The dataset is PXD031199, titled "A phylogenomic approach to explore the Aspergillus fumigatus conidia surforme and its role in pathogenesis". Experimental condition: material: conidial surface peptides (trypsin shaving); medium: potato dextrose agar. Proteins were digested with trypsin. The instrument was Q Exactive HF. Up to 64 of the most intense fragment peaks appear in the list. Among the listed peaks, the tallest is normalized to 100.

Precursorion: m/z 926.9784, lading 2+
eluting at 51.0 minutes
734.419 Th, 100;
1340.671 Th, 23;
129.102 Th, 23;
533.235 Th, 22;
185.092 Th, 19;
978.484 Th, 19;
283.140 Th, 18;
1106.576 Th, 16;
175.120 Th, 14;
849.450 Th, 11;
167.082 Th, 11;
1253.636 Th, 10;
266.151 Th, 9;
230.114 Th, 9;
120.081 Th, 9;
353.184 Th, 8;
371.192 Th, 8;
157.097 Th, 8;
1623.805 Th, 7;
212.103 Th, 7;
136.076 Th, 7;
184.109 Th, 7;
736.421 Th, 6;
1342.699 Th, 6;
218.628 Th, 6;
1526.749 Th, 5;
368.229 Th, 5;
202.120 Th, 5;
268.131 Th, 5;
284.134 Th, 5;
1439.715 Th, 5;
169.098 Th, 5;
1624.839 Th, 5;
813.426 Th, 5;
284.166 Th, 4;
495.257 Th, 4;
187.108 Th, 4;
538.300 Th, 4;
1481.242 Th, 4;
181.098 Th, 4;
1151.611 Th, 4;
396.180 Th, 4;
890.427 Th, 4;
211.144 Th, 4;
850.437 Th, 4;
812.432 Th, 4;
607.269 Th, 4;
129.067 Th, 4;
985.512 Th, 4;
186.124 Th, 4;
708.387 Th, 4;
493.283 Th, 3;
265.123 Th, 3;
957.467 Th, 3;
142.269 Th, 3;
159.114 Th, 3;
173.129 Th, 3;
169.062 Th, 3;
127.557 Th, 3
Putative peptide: GATPSVSFKEDPVTYVR
Certainty: very strong
Modified residues: none
Formula: C83H129N21O27
Calculated monoisotopic mass: 1851.9367 Da
Mass error: +3.0 ppm
Matched intensity: 59%
Cleavages seen: 10 of 16
Residues whose order the peaks leave open: G1-A2, P4-V6, P12-V13, T14-V16
Fragment ions: 175.120 (y1), 538.300 (y4), 734.419 (y6), 849.450 (y7), 978.484 (y8), 1106.576 (y9), 1253.636 (y10), 1340.671 (y11), 812.432 (y14²⁺), 129.067 (b2), 230.114 (b3), 212.103 (b3-H2O), 396.180 (b5-H2O), 495.257 (b6-H2O), 202.120 (a3), 157.097 (internal-PS-CO), 159.114 (internal-SV-CO), 167.082 (internal-PS-H2O), 169.098 (internal-SV-H2O), 185.092 (internal-PS), 187.108 (internal-SV), 371.192 (internal-PSVS), 120.081 (imm. F), 136.076 (imm. Y)